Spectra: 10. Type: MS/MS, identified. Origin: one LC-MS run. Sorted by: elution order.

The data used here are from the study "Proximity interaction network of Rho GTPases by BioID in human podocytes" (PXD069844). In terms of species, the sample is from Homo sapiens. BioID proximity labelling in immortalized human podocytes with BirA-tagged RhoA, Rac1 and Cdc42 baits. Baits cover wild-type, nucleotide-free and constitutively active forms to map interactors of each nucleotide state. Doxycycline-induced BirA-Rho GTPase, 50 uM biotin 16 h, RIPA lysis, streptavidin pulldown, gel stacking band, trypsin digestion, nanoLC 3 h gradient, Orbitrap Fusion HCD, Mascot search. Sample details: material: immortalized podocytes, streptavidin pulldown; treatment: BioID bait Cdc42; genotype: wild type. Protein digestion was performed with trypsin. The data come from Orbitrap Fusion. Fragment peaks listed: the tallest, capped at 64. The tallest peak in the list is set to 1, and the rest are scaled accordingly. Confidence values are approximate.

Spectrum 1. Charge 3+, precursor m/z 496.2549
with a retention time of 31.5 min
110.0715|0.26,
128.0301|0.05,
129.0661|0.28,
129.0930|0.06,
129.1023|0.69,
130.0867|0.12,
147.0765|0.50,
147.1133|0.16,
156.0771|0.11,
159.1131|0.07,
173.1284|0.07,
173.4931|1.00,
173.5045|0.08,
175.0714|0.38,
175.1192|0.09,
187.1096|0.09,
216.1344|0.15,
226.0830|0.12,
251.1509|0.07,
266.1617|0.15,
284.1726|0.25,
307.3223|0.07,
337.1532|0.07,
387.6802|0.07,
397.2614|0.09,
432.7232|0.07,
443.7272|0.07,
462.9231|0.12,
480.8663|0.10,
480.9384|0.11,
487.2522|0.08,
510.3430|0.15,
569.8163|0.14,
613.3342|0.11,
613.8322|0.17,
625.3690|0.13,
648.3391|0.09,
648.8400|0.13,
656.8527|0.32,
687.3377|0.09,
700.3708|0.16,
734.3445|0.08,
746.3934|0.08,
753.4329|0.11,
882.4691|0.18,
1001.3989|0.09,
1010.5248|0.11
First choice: SSSSKQEQDLLHK
How sure: 99%
Fragment matches:
110.0715|0.26 imm. H,
128.0301|0.05 n/a,
129.0661|0.28 n/a,
129.0930|0.06 n/a,
129.1023|0.69 y1-H2O,
130.0867|0.12 y1-NH3,
147.0765|0.50 a2,
147.1133|0.16 y1,
156.0771|0.11 n/a,
159.1131|0.07 n/a,
173.1284|0.07 n/a,
173.4931|1.00 n/a,
173.5045|0.08 n/a,
175.0714|0.38 b2,
175.1192|0.09 n/a,
187.1096|0.09 n/a,
216.1344|0.15 int(SK),
226.0830|0.12 n/a,
251.1509|0.07 int(LH),
266.1617|0.15 y2-H2O,
284.1726|0.25 y2,
307.3223|0.07 n/a,
337.1532|0.07 n/a,
387.6802|0.07 n/a,
397.2614|0.09 y3,
432.7232|0.07 n/a,
443.7272|0.07 n/a,
462.9231|0.12 n/a,
480.8663|0.10 n/a,
480.9384|0.11 n/a,
487.2522|0.08 n/a,
510.3430|0.15 y4,
569.8163|0.14 y9²⁺,
613.3342|0.11 y10²⁺,
613.8322|0.17 n/a,
625.3690|0.13 y5,
648.3391|0.09 y11-NH3²⁺,
648.8400|0.13 y11-NH3²⁺ M+1,
656.8527|0.32 y11²⁺,
687.3377|0.09 n/a,
700.3708|0.16 y12²⁺,
734.3445|0.08 b7,
746.3934|0.08 n/a,
753.4329|0.11 y6,
882.4691|0.18 y7,
1001.3989|0.09 n/a,
1010.5248|0.11 y8

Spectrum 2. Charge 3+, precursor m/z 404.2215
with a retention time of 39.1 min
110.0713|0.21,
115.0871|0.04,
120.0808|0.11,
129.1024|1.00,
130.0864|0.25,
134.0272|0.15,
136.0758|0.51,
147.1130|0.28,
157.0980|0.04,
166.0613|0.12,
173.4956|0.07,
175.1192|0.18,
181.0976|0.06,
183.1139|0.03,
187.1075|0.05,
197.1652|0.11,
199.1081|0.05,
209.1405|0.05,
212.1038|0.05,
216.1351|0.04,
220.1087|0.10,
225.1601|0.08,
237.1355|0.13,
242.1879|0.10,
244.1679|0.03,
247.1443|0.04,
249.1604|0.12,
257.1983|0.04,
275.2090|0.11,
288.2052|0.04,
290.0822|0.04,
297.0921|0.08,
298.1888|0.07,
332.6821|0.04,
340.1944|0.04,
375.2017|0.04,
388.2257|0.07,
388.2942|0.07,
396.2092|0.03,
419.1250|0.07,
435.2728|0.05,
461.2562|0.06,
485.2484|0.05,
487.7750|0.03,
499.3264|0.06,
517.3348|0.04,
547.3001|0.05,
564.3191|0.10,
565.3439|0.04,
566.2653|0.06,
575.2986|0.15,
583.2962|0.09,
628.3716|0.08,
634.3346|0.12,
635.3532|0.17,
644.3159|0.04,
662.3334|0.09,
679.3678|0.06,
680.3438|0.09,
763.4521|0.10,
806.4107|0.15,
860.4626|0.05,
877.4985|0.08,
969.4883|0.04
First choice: KLYC[+58.0055]QELKK
How sure: 99%
Fragment matches:
110.0713|0.21 n/a,
115.0871|0.04 n/a,
120.0808|0.11 n/a,
129.1024|1.00 y1-H2O,
130.0864|0.25 y1-NH3,
134.0272|0.15 n/a,
136.0758|0.51 imm. Y,
147.1130|0.28 y1,
157.0980|0.04 n/a,
166.0613|0.12 n/a,
173.4956|0.07 n/a,
175.1192|0.18 n/a,
181.0976|0.06 n/a,
183.1139|0.03 n/a,
187.1075|0.05 n/a,
197.1652|0.11 n/a,
199.1081|0.05 n/a,
209.1405|0.05 n/a,
212.1038|0.05 n/a,
216.1351|0.04 n/a,
220.1087|0.10 n/a,
225.1601|0.08 b2-NH3,
237.1355|0.13 n/a,
242.1879|0.10 b2,
244.1679|0.03 n/a,
247.1443|0.04 n/a,
249.1604|0.12 n/a,
257.1983|0.04 y2-H2O,
275.2090|0.11 y2,
288.2052|0.04 n/a,
290.0822|0.04 n/a,
297.0921|0.08 n/a,
298.1888|0.07 n/a,
332.6821|0.04 n/a,
340.1944|0.04 n/a,
375.2017|0.04 n/a,
388.2257|0.07 b3-NH3,
388.2942|0.07 y3,
396.2092|0.03 n/a,
419.1250|0.07 int(C[+58.0055]QE),
435.2728|0.05 n/a,
461.2562|0.06 n/a,
485.2484|0.05 y7²⁺,
487.7750|0.03 n/a,
499.3264|0.06 y4-H2O,
517.3348|0.04 y4,
547.3001|0.05 n/a,
564.3191|0.10 n/a,
565.3439|0.04 n/a,
566.2653|0.06 b4,
575.2986|0.15 n/a,
583.2962|0.09 n/a,
628.3716|0.08 y5-NH3,
634.3346|0.12 n/a,
635.3532|0.17 n/a,
644.3159|0.04 n/a,
662.3334|0.09 n/a,
679.3678|0.06 n/a,
680.3438|0.09 n/a,
763.4521|0.10 n/a,
806.4107|0.15 y6,
860.4626|0.05 n/a,
877.4985|0.08 n/a,
969.4883|0.04 y7

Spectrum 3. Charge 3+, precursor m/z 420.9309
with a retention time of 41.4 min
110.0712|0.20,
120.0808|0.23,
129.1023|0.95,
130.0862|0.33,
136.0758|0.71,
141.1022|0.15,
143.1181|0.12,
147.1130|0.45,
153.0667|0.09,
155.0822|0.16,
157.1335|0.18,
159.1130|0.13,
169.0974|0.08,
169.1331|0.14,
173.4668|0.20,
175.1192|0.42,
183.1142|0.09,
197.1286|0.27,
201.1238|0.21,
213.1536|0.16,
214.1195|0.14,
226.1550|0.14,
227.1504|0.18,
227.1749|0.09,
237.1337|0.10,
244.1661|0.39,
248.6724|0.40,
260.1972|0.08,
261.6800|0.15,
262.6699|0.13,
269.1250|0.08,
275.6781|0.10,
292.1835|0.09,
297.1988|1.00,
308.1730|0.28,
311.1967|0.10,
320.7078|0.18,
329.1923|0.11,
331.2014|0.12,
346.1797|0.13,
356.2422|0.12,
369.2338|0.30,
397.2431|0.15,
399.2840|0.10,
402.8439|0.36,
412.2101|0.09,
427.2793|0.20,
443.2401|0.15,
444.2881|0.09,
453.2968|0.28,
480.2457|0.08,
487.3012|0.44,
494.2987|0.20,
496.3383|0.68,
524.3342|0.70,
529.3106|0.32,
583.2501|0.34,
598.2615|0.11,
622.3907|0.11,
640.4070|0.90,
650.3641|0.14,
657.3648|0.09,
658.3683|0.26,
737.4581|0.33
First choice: RKAPAPPVLSPK
How sure: 99%
Fragment matches:
110.0712|0.20 n/a,
120.0808|0.23 n/a,
129.1023|0.95 y1-H2O,
130.0862|0.33 y1-NH3,
136.0758|0.71 n/a,
141.1022|0.15 n/a,
143.1181|0.12 n/a,
147.1130|0.45 y1,
153.0667|0.09 n/a,
155.0822|0.16 n/a,
157.1335|0.18 n/a,
159.1130|0.13 n/a,
169.0974|0.08 n/a,
169.1331|0.14 n/a,
173.4668|0.20 n/a,
175.1192|0.42 n/a,
183.1142|0.09 n/a,
197.1286|0.27 n/a,
201.1238|0.21 n/a,
213.1536|0.16 n/a,
214.1195|0.14 n/a,
226.1550|0.14 y2-H2O,
227.1504|0.18 b4²⁺,
227.1749|0.09 n/a,
237.1337|0.10 n/a,
244.1661|0.39 y2,
248.6724|0.40 n/a,
260.1972|0.08 n/a,
261.6800|0.15 n/a,
262.6699|0.13 b5²⁺,
269.1250|0.08 n/a,
275.6781|0.10 n/a,
292.1835|0.09 n/a,
297.1988|1.00 n/a,
308.1730|0.28 n/a,
311.1967|0.10 b6²⁺,
320.7078|0.18 y6²⁺,
329.1923|0.11 n/a,
331.2014|0.12 y3,
346.1797|0.13 n/a,
356.2422|0.12 b3,
369.2338|0.30 y7²⁺,
397.2431|0.15 n/a,
399.2840|0.10 n/a,
402.8439|0.36 n/a,
412.2101|0.09 n/a,
427.2793|0.20 n/a,
443.2401|0.15 n/a,
444.2881|0.09 y4,
453.2968|0.28 b4,
480.2457|0.08 n/a,
487.3012|0.44 n/a,
494.2987|0.20 int(PPVLS),
496.3383|0.68 a5,
524.3342|0.70 b5,
529.3106|0.32 n/a,
583.2501|0.34 n/a,
598.2615|0.11 n/a,
622.3907|0.11 y6-H2O,
640.4070|0.90 y6,
650.3641|0.14 n/a,
657.3648|0.09 n/a,
658.3683|0.26 n/a,
737.4581|0.33 y7

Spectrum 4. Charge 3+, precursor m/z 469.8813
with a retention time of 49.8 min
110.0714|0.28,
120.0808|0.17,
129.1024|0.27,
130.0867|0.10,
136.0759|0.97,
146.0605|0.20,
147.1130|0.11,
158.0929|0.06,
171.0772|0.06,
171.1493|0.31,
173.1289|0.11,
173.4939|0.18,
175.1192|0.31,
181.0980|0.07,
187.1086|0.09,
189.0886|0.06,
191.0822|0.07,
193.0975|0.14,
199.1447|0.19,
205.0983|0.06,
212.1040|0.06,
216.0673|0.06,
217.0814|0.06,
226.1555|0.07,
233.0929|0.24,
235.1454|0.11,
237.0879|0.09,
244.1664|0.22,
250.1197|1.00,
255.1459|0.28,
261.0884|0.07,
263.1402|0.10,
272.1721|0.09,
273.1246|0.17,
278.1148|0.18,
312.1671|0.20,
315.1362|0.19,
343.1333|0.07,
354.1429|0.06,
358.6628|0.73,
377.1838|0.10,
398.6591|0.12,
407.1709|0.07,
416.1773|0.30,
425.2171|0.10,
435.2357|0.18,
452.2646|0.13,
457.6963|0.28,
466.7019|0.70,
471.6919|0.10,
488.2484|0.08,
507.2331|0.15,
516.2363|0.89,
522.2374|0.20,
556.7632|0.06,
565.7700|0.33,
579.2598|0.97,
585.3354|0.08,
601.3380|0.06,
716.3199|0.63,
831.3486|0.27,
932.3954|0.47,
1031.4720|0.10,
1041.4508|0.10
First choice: NYVVTDHGSC[+58.0055]VR
How sure: 99%
Fragment matches:
110.0714|0.28 imm. H,
120.0808|0.17 n/a,
129.1024|0.27 n/a,
130.0867|0.10 n/a,
136.0759|0.97 imm. Y,
146.0605|0.20 n/a,
147.1130|0.11 n/a,
158.0929|0.06 y1-NH3,
171.0772|0.06 n/a,
171.1493|0.31 int(VV-CO),
173.1289|0.11 n/a,
173.4939|0.18 n/a,
175.1192|0.31 y1,
181.0980|0.07 n/a,
187.1086|0.09 n/a,
189.0886|0.06 int(TD-CO),
191.0822|0.07 n/a,
193.0975|0.14 n/a,
199.1447|0.19 int(VV),
205.0983|0.06 n/a,
212.1040|0.06 n/a,
216.0673|0.06 n/a,
217.0814|0.06 int(TD),
226.1555|0.07 n/a,
233.0929|0.24 n/a,
235.1454|0.11 int(YV-CO),
237.0879|0.09 n/a,
244.1664|0.22 n/a,
250.1197|1.00 a2,
255.1459|0.28 n/a,
261.0884|0.07 b2-NH3,
263.1402|0.10 int(YV),
272.1721|0.09 n/a,
273.1246|0.17 n/a,
278.1148|0.18 b2,
312.1671|0.20 n/a,
315.1362|0.19 n/a,
343.1333|0.07 n/a,
354.1429|0.06 int(TDH),
358.6628|0.73 y6²⁺,
377.1838|0.10 b3,
398.6591|0.12 n/a,
407.1709|0.07 y7-H2O²⁺,
416.1773|0.30 y7²⁺,
425.2171|0.10 n/a,
435.2357|0.18 n/a,
452.2646|0.13 n/a,
457.6963|0.28 y8-H2O²⁺,
466.7019|0.70 y8²⁺,
471.6919|0.10 n/a,
488.2484|0.08 n/a,
507.2331|0.15 y9-H2O²⁺,
516.2363|0.89 y9²⁺,
522.2374|0.20 y4,
556.7632|0.06 y10-H2O²⁺,
565.7700|0.33 y10²⁺,
579.2598|0.97 y5,
585.3354|0.08 n/a,
601.3380|0.06 n/a,
716.3199|0.63 y6,
831.3486|0.27 y7,
932.3954|0.47 y8,
1031.4720|0.10 y9,
1041.4508|0.10 n/a

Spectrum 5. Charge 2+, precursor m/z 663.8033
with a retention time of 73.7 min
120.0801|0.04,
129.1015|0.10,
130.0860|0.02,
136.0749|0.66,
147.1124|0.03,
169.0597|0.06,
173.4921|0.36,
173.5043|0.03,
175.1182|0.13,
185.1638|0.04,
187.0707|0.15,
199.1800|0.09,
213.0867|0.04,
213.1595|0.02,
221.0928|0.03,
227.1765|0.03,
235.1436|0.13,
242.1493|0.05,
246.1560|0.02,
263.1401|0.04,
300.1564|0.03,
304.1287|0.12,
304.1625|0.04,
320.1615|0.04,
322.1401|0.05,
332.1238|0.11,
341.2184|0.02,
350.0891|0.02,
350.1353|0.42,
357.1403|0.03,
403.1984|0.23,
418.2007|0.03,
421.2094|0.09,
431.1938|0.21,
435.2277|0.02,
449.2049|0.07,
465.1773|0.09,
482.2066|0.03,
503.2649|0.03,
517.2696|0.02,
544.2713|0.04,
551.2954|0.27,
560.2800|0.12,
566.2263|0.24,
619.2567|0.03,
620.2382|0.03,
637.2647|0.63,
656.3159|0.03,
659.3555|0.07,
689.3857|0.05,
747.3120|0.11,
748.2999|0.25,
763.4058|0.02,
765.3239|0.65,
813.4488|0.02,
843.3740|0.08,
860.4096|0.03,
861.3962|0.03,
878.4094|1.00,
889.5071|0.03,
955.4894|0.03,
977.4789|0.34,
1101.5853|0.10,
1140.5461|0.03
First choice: EGYVLQATC[+58.0055]ER
How sure: 99%
Fragment matches:
120.0801|0.04 n/a,
129.1015|0.10 n/a,
130.0860|0.02 n/a,
136.0749|0.66 imm. Y,
147.1124|0.03 n/a,
169.0597|0.06 b2-H2O,
173.4921|0.36 n/a,
173.5043|0.03 n/a,
175.1182|0.13 y1,
185.1638|0.04 int(VL-CO),
187.0707|0.15 b2,
199.1800|0.09 n/a,
213.0867|0.04 n/a,
213.1595|0.02 int(VL),
221.0928|0.03 int(GY),
227.1765|0.03 n/a,
235.1436|0.13 int(YV-CO),
242.1493|0.05 int(LQ),
246.1560|0.02 n/a,
263.1401|0.04 int(YV),
300.1564|0.03 n/a,
304.1287|0.12 n/a,
304.1625|0.04 y2,
320.1615|0.04 int(GYV),
322.1401|0.05 a3,
332.1238|0.11 b3-H2O,
341.2184|0.02 int(VLQ),
350.0891|0.02 n/a,
350.1353|0.42 b3,
357.1403|0.03 n/a,
403.1984|0.23 n/a,
418.2007|0.03 n/a,
421.2094|0.09 a4,
431.1938|0.21 b4-H2O,
435.2277|0.02 n/a,
449.2049|0.07 b4,
465.1773|0.09 y3,
482.2066|0.03 n/a,
503.2649|0.03 n/a,
517.2696|0.02 n/a,
544.2713|0.04 b5-H2O,
551.2954|0.27 n/a,
560.2800|0.12 n/a,
566.2263|0.24 y4,
619.2567|0.03 y5-H2O,
620.2382|0.03 y5-NH3,
637.2647|0.63 y5,
656.3159|0.03 n/a,
659.3555|0.07 n/a,
689.3857|0.05 n/a,
747.3120|0.11 y6-H2O,
748.2999|0.25 y6-NH3,
763.4058|0.02 n/a,
765.3239|0.65 y6,
813.4488|0.02 n/a,
843.3740|0.08 n/a,
860.4096|0.03 n/a,
861.3962|0.03 n/a,
878.4094|1.00 y7,
889.5071|0.03 n/a,
955.4894|0.03 n/a,
977.4789|0.34 y8,
1101.5853|0.10 n/a,
1140.5461|0.03 y9

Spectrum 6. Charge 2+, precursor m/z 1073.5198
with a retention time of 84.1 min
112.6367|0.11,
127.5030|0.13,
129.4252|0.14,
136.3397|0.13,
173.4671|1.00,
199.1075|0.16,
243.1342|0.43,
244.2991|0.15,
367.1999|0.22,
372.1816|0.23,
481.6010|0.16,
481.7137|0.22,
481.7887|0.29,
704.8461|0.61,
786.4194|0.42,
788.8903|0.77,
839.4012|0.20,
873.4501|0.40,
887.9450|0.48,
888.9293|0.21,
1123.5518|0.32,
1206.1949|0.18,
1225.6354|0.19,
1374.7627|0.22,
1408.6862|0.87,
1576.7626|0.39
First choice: LEEPTPAPSTSYSPQADSLR
How sure: 90%
Fragment matches:
112.6367|0.11 n/a,
127.5030|0.13 n/a,
129.4252|0.14 n/a,
136.3397|0.13 n/a,
173.4671|1.00 n/a,
199.1075|0.16 n/a,
243.1342|0.43 b2,
244.2991|0.15 n/a,
367.1999|0.22 int(PTPA),
372.1816|0.23 b3,
481.6010|0.16 n/a,
481.7137|0.22 n/a,
481.7887|0.29 n/a,
704.8461|0.61 y13²⁺,
786.4194|0.42 y7,
788.8903|0.77 y15²⁺,
839.4012|0.20 n/a,
873.4501|0.40 y8,
887.9450|0.48 y17²⁺,
888.9293|0.21 n/a,
1123.5518|0.32 y10,
1206.1949|0.18 n/a,
1225.6354|0.19 n/a,
1374.7627|0.22 n/a,
1408.6862|0.87 y13,
1576.7626|0.39 y15

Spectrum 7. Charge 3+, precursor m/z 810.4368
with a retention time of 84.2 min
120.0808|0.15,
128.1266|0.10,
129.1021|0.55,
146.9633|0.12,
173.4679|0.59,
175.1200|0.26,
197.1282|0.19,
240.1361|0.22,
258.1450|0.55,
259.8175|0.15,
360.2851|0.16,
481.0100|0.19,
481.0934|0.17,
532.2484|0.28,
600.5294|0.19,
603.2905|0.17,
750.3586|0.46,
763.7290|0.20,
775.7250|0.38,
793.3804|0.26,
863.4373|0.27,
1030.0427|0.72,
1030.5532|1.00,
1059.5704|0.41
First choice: GVTIPYRPKPSSSPVIFAGGQDR
How sure: 90%
Fragment matches:
120.0808|0.15 imm. F,
128.1266|0.10 n/a,
129.1021|0.55 a2,
146.9633|0.12 n/a,
173.4679|0.59 n/a,
175.1200|0.26 y1,
197.1282|0.19 int(PV),
240.1361|0.22 b3-H2O,
258.1450|0.55 b3,
259.8175|0.15 n/a,
360.2851|0.16 n/a,
481.0100|0.19 n/a,
481.0934|0.17 n/a,
532.2484|0.28 y5,
600.5294|0.19 n/a,
603.2905|0.17 y6,
750.3586|0.46 y7,
763.7290|0.20 n/a,
775.7250|0.38 n/a,
793.3804|0.26 n/a,
863.4373|0.27 y8,
1030.0427|0.72 y19²⁺,
1030.5532|1.00 y19²⁺ M+1,
1059.5704|0.41 y10

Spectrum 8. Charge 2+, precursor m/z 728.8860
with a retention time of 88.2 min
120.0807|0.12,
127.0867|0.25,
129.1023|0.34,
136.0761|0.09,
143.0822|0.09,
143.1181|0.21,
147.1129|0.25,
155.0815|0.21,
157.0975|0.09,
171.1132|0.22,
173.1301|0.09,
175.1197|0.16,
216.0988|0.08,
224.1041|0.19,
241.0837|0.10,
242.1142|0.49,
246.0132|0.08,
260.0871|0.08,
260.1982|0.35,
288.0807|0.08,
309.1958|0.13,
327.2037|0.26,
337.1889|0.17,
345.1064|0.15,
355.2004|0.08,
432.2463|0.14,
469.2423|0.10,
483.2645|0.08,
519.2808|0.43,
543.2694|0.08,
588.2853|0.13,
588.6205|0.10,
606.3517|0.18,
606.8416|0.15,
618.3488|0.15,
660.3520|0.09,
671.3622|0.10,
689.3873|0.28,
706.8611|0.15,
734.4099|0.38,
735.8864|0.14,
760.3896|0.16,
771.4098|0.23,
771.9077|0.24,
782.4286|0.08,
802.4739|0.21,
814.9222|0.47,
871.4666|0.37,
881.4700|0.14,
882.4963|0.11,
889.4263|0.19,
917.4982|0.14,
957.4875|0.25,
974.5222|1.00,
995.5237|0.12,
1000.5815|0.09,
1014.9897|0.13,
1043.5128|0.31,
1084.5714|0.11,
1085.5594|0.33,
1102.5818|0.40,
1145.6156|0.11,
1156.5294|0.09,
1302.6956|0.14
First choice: GPSLQGDLAVSGDIK
How sure: 99%
Fragment matches:
120.0807|0.12 n/a,
127.0867|0.25 a2,
129.1023|0.34 y1-H2O,
136.0761|0.09 n/a,
143.0822|0.09 n/a,
143.1181|0.21 n/a,
147.1129|0.25 y1,
155.0815|0.21 b2,
157.0975|0.09 n/a,
171.1132|0.22 n/a,
173.1301|0.09 n/a,
175.1197|0.16 n/a,
216.0988|0.08 n/a,
224.1041|0.19 b3-H2O,
241.0837|0.10 n/a,
242.1142|0.49 b3,
246.0132|0.08 n/a,
260.0871|0.08 int(SGD),
260.1982|0.35 y2,
288.0807|0.08 n/a,
309.1958|0.13 n/a,
327.2037|0.26 a4,
337.1889|0.17 b4-H2O,
345.1064|0.15 n/a,
355.2004|0.08 b4,
432.2463|0.14 y4,
469.2423|0.10 n/a,
483.2645|0.08 b5,
519.2808|0.43 y5,
543.2694|0.08 n/a,
588.2853|0.13 n/a,
588.6205|0.10 n/a,
606.3517|0.18 n/a,
606.8416|0.15 n/a,
618.3488|0.15 y6,
660.3520|0.09 n/a,
671.3622|0.10 n/a,
689.3873|0.28 y7,
706.8611|0.15 n/a,
734.4099|0.38 n/a,
735.8864|0.14 n/a,
760.3896|0.16 n/a,
771.4098|0.23 n/a,
771.9077|0.24 n/a,
782.4286|0.08 n/a,
802.4739|0.21 y8,
814.9222|0.47 n/a,
871.4666|0.37 n/a,
881.4700|0.14 n/a,
882.4963|0.11 n/a,
889.4263|0.19 n/a,
917.4982|0.14 y9,
957.4875|0.25 y10-NH3,
974.5222|1.00 y10,
995.5237|0.12 n/a,
1000.5815|0.09 n/a,
1014.9897|0.13 n/a,
1043.5128|0.31 n/a,
1084.5714|0.11 y11-H2O,
1085.5594|0.33 y11-NH3,
1102.5818|0.40 y11,
1145.6156|0.11 n/a,
1156.5294|0.09 n/a,
1302.6956|0.14 y13
Probably mixed in: GLEC[+58.0055]NFGASSTALK, charge 2, m/z 728.34; its peaks: 171.11 is b2; 606.35 is y6; 734.41 is y8; 995.52 is y10; 1156.53 is y11

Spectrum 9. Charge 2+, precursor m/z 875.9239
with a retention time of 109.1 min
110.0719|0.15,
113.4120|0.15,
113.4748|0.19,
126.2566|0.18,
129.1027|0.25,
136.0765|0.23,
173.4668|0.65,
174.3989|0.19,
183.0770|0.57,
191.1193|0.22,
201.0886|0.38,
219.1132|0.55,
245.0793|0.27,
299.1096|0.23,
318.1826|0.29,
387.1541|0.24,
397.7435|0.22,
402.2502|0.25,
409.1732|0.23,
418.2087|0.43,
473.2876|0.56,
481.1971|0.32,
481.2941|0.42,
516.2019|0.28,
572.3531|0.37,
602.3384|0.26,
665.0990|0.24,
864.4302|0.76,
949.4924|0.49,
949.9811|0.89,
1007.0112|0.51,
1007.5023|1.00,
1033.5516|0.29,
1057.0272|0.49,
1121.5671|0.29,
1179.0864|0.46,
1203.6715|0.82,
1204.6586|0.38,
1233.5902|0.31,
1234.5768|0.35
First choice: FAVAESDC[+58.0055]NLAVALNR
How sure: 90%
Fragment matches:
110.0719|0.15 n/a,
113.4120|0.15 n/a,
113.4748|0.19 n/a,
126.2566|0.18 n/a,
129.1027|0.25 n/a,
136.0765|0.23 n/a,
173.4668|0.65 n/a,
174.3989|0.19 n/a,
183.0770|0.57 n/a,
191.1193|0.22 a2,
201.0886|0.38 n/a,
219.1132|0.55 b2,
245.0793|0.27 n/a,
299.1096|0.23 n/a,
318.1826|0.29 b3,
387.1541|0.24 n/a,
397.7435|0.22 n/a,
402.2502|0.25 y3,
409.1732|0.23 n/a,
418.2087|0.43 n/a,
473.2876|0.56 y4,
481.1971|0.32 n/a,
481.2941|0.42 n/a,
516.2019|0.28 n/a,
572.3531|0.37 y5,
602.3384|0.26 n/a,
665.0990|0.24 n/a,
864.4302|0.76 n/a,
949.4924|0.49 n/a,
949.9811|0.89 n/a,
1007.0112|0.51 n/a,
1007.5023|1.00 n/a,
1033.5516|0.29 n/a,
1057.0272|0.49 n/a,
1121.5671|0.29 n/a,
1179.0864|0.46 n/a,
1203.6715|0.82 n/a,
1204.6586|0.38 n/a,
1233.5902|0.31 y11,
1234.5768|0.35 n/a

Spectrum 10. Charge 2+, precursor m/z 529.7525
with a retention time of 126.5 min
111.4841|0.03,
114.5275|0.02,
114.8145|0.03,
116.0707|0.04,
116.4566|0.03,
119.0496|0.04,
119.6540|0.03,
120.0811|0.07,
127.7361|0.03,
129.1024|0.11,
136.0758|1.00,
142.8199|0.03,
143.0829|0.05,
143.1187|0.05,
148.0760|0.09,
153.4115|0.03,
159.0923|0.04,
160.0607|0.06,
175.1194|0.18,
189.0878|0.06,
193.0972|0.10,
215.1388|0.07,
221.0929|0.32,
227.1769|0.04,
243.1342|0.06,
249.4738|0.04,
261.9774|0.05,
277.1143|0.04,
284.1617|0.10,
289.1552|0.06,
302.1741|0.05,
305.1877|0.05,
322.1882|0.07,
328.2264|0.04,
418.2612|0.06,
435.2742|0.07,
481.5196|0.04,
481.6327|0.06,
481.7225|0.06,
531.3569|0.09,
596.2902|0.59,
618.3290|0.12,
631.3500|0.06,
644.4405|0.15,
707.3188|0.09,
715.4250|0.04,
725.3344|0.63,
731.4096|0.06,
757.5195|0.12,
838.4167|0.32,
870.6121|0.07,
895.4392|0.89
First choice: YGLEC[+58.0055]LFR
How sure: 99%
Fragment matches:
111.4841|0.03 n/a,
114.5275|0.02 n/a,
114.8145|0.03 n/a,
116.0707|0.04 n/a,
116.4566|0.03 n/a,
119.0496|0.04 n/a,
119.6540|0.03 n/a,
120.0811|0.07 imm. F,
127.7361|0.03 n/a,
129.1024|0.11 n/a,
136.0758|1.00 imm. Y,
142.8199|0.03 n/a,
143.0829|0.05 n/a,
143.1187|0.05 n/a,
148.0760|0.09 n/a,
153.4115|0.03 n/a,
159.0923|0.04 n/a,
160.0607|0.06 n/a,
175.1194|0.18 y1,
189.0878|0.06 n/a,
193.0972|0.10 a2,
215.1388|0.07 int(LE-CO),
221.0929|0.32 b2,
227.1769|0.04 n/a,
243.1342|0.06 int(LE),
249.4738|0.04 n/a,
261.9774|0.05 n/a,
277.1143|0.04 n/a,
284.1617|0.10 n/a,
289.1552|0.06 n/a,
302.1741|0.05 n/a,
305.1877|0.05 n/a,
322.1882|0.07 y2,
328.2264|0.04 n/a,
418.2612|0.06 n/a,
435.2742|0.07 y3,
481.5196|0.04 n/a,
481.6327|0.06 n/a,
481.7225|0.06 n/a,
531.3569|0.09 n/a,
596.2902|0.59 y4,
618.3290|0.12 n/a,
631.3500|0.06 n/a,
644.4405|0.15 n/a,
707.3188|0.09 y5-H2O,
715.4250|0.04 n/a,
725.3344|0.63 y5,
731.4096|0.06 n/a,
757.5195|0.12 n/a,
838.4167|0.32 y6,
870.6121|0.07 n/a,
895.4392|0.89 y7
Probably mixed in: STLLLLLTGK, charge 2, m/z 529.84; its peaks: 189.09 is b2; 302.17 is b3; 531.36 is y5; 644.44 is y6; 757.52 is y7; 870.61 is y8